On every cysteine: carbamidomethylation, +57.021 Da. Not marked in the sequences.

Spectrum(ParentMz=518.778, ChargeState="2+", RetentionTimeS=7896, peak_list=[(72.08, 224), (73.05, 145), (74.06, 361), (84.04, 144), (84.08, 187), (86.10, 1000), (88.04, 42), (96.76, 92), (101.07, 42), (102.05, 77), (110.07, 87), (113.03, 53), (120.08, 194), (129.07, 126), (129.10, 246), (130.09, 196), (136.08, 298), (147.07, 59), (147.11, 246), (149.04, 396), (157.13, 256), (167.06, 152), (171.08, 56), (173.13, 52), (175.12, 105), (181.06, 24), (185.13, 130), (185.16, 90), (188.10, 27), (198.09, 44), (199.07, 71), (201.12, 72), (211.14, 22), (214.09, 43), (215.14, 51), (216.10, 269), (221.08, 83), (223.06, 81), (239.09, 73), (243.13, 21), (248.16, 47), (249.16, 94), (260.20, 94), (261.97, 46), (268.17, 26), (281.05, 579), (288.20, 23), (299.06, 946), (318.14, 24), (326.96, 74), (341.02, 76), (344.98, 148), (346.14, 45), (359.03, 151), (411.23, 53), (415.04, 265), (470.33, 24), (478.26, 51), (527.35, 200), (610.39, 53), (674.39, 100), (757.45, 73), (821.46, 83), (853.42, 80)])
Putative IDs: {"TNFM(ox)GPLIK": "99%"}
Formula: C47H77N11O13S
Calculated mass: 1035.5423 Da
Backbone bonds with an ion: 6 of 8
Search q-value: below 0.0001
From protein: MAM domain-containing protein (TRIADDRAFT_64188, B3S5U0)
Location: 1773-1781
Fragment assignments: 147.11 (y1) | 260.20 (y2) | 470.33 (y4) | 527.35 (y5) | 674.39 (y6) | 821.46 (y7) | 411.23 (y7++) | 216.10 (b2) | 129.10 (y1-H2O) | 130.09 (y1-NH3) | 610.39 (y6-CH4SO) | 757.45 (y7-CH4SO) | 198.09 (b2-H2O) | 199.07 (b2-NH3) | 346.14 (b3-NH3) | 74.06 (a1) | 188.10 (a2) | 268.17 (int. GPL) | 84.08 (Imm-K-NH3) | 86.10 (Imm-L/I) | 120.08 (Imm-F)

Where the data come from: Species sampled: Trichoplax sp. H2. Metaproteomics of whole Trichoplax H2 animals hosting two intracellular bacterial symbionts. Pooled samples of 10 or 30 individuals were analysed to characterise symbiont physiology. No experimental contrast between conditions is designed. Recorded for this sample: material: whole animals. Digest: trypsin. Measured on Q Exactive (HCD).